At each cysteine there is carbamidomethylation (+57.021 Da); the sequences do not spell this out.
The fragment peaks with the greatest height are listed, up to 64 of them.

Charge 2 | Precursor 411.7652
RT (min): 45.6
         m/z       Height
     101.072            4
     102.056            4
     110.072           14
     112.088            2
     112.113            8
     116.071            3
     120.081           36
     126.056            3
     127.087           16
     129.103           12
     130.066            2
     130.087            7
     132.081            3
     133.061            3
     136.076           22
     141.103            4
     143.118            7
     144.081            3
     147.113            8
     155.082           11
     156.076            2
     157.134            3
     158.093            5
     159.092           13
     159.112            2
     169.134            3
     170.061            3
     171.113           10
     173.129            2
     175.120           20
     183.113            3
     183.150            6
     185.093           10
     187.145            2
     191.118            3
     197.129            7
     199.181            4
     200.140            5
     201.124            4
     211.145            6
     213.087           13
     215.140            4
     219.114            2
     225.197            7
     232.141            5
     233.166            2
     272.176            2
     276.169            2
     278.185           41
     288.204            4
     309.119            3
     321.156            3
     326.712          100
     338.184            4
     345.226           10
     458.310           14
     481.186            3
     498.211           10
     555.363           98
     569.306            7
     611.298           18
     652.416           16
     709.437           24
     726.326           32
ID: LGPPLLGR
Estimated confidence: firm, 99%
Theoretical neutral mass: 821.5123 Da
Share of listed intensity explained: 55%
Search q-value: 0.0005
From protein: Monocarboxylate transporter 1 (SLC16A1, P53985)
Location: 404-411
Peptide ends: one end was not made by the enzyme
Residues the ladder does not order: none
What each peak is:
| m/z | ion |
|---|---|
| 112.088 | Imm-R-NH3 |
| 127.087 | int GP-CO |
| 143.118 | a2 |
| 155.082 | int GP |
| 158.093 | y1-NH3 |
| 171.113 | b2 |
| 175.120 | y1 |
| 183.150 | int PL-CO |
| 211.145 | int PL |
| 232.141 | y2 |
| 278.185 | y5 2+ |
| 326.712 | y6 2+ |
| 345.226 | y3 |
| 458.310 | y4 |
| 555.363 | y5 |
| 652.416 | y6 |
| 709.437 | y7 |

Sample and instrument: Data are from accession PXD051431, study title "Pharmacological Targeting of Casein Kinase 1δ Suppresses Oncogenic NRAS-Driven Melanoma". Sample species: Homo sapiens. Recorded for this sample: strain: SK-MEL-103; material: cells; treatment: bait: FLAG-S-NRAS Q61R; extract: tandem affinity purification (anti-FLAG then S-protein). Enzymatic digestion was performed using trypsin. Instrument used: Q Exactive. Fragmentation used: HCD.